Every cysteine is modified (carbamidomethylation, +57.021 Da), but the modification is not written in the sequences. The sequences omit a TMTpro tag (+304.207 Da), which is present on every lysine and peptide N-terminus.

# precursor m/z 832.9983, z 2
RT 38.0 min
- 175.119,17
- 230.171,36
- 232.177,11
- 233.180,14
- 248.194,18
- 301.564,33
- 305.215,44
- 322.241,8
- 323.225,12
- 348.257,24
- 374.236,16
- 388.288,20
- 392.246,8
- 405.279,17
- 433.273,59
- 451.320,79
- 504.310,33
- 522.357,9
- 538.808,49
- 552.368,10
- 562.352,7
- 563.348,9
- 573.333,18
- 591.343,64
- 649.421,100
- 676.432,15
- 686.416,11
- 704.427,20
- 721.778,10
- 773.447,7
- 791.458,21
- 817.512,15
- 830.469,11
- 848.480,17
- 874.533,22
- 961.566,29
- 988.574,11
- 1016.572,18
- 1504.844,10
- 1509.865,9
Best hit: QASISGPAPTK
Assignment confidence: near certain
PTMs: only the fixed ones
Error: +4.0 ppm
Intensity explained: 67%
Bonds covered: 9 of 10
Source protein: Synapsin-1 (Syn1, O88935)
Location: 566-576
Taxon: Mus musculus
Neutral mass: 1663.982 Da
Peak annotations: 649.421 y3, 451.320 y1, 591.343 b3, 433.273 b1, 305.215 tag ion, 504.310 b2, 961.566 y7, 874.533 y6, 791.458 b5, 704.427 b4, 573.333 b3-18, 1016.572 b8, 405.279 a1, 848.480 b6, 817.512 y5, 676.432 a4, 988.574 a8, 830.469 b6-18, 686.416 b4-18, 552.368 y2, 563.348 a3, 773.447 b5-18

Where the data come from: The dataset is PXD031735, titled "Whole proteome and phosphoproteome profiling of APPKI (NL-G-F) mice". Sample source (organism): Mus musculus. Experimental condition: material: brain. Proteolytic enzyme: trypsin. Fragmentation was carried out by HCD, with Q Exactive HF as the instrument.